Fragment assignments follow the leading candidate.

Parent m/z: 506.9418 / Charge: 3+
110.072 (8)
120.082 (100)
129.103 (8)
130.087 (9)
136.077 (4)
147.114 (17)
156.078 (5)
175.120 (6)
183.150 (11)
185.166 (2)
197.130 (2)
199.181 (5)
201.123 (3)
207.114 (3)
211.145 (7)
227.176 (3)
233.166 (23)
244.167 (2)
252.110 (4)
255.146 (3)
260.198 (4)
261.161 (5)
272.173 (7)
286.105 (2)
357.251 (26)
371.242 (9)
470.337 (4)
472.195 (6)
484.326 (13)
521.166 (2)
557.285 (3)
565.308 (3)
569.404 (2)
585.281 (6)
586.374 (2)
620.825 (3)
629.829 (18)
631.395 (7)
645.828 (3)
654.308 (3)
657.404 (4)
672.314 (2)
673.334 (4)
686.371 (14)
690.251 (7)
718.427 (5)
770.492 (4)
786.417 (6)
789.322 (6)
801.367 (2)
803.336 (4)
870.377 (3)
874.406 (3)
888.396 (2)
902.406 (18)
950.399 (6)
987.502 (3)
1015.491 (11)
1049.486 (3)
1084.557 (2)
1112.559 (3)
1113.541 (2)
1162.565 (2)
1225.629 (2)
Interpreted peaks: Imm-F (120.082) | y1-H2O (129.103) | y1-NH3 (130.087) | y1 (147.114) | int(LP-CO) (183.150) | int(LP) (211.145) | a2 (233.166) | y2 (260.198) | b2 (261.161) | y3 (357.251) | y4 (470.337) | y9(2+) (565.308) | y5 (569.404) | y10-H2O(2+) (620.825) | y10(2+) (629.829) | y11(2+) (686.371) | b7 (950.399) | b8 (1049.486) | b9 (1162.565)
Peptide call: FLEREC[Carbamidomethyl]DVLPLK
Est. probability: 0.99
Lower-ranked matches: nothing close
Mods: carbamidomethylation on C6
Molecular formula: C68H111N17O20S
Explained intensity: 56%
Neutral mass: 1517.804 Da

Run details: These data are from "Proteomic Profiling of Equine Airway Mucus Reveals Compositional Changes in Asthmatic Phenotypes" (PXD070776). Organism of origin: Equus caballus. The sample: material: airway mucus from bronchoalveolar lavage fluid; extract: Alcian Blue precipitated mucus pellet, FASP tryptic digest. Peptides were produced with trypsin as the protease. Fragmentation by HCD; spectra measured on Q Exactive HF.